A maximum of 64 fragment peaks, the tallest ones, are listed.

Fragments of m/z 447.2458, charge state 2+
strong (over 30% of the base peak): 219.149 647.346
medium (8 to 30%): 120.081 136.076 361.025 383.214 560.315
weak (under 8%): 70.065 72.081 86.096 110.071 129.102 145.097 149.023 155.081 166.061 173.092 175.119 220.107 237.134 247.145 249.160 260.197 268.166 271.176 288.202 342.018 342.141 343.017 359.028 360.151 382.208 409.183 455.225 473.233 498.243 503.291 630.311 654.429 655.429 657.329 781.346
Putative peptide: FVSGSQLR
Reliability: 0.99
Modifications: none
Formula: C39H64N12O12
Monoisotopic mass: 892.4767 Da
Precursor mass error: +0.4 ppm
Matched intensity: 67%
Protein match: ATP synthase peripheral stalk subunit d, mitochondrial (Atp5pd, Q9DCX2)
Location: 104-111
Peptide ends: one end was not made by the enzyme
Stretches of unproven order: F1-V2, S5-Q6
What each peak is:
mz,ion
647.346,y6+
219.149,a2+
120.081,Imm-F
560.315,y5+
175.119,y1+
247.145,b2+
503.291,y4+
72.081,Imm-V
288.202,y2+
86.096,Imm-L/I
360.151,int(SGSQ)
271.176,y2-NH3+

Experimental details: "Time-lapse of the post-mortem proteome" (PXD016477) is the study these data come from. The sample material stems from Mus musculus. Recorded for this sample: strain: CBB6F1; material: mandible (dentary); genotype: wild type; treatment: post-mortem at 21 °C; time: 24 h post-mortem. The proteins had been digested by trypsin. Spectrometer: Q Exactive.